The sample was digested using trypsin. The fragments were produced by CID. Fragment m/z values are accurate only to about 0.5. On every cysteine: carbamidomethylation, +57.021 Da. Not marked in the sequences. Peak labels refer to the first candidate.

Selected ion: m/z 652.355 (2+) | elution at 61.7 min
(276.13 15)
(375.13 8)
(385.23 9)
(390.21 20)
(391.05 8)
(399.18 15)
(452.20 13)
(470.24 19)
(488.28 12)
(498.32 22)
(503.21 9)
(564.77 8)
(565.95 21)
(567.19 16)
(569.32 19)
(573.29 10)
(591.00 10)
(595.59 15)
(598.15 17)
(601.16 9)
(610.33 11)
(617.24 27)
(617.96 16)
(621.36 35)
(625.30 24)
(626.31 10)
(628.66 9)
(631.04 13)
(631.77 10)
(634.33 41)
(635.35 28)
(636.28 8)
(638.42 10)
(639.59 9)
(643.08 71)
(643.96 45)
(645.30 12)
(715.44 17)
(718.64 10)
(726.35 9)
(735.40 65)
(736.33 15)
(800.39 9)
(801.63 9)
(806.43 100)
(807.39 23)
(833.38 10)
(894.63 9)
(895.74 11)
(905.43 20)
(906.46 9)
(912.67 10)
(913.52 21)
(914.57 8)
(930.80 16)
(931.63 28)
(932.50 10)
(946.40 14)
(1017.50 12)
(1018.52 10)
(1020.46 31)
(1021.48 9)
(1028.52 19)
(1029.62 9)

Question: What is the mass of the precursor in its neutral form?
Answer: The m/z less the proton mass (1.00728), all multiplied by 2, is 1302.695 Da.

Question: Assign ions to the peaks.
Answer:
| m/z | ion |
|---|---|
| 276.13 | y2 |
| 375.13 | y3 |
| 488.28 | y4 |
| 735.40 | y6 |
| 806.43 | y7 |
| 905.43 | y8 |
| 1020.46 | y9 |
| 399.18 | b4 |
| 498.32 | b5 |
| 569.32 | b6 |
| 1028.52 | b10 |
| 638.42 | b7-H2O |
| 470.24 | a5 |
| 643.08 | parent-H2O++ |
| 736.33 | y6 M+1 |
| 807.39 | y7 M+1 |
| 906.46 | y8 M+1 |
| 1021.48 | y9 M+1 |
| 1029.62 | b10 M+1 |

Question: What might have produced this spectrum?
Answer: LGLDVASCLVTR
Chance of being right: 99%
Next best: none found

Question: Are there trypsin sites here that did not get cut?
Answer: No missed sites.

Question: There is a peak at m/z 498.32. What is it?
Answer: The annotation at m/z 498.32 is b5, which stands for the first 5 residues (LGLDV), charge 1+.

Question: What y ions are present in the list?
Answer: y2, y3, y4, y6, y7, y8 and y9.

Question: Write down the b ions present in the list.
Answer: b4, b5, b6 and b10.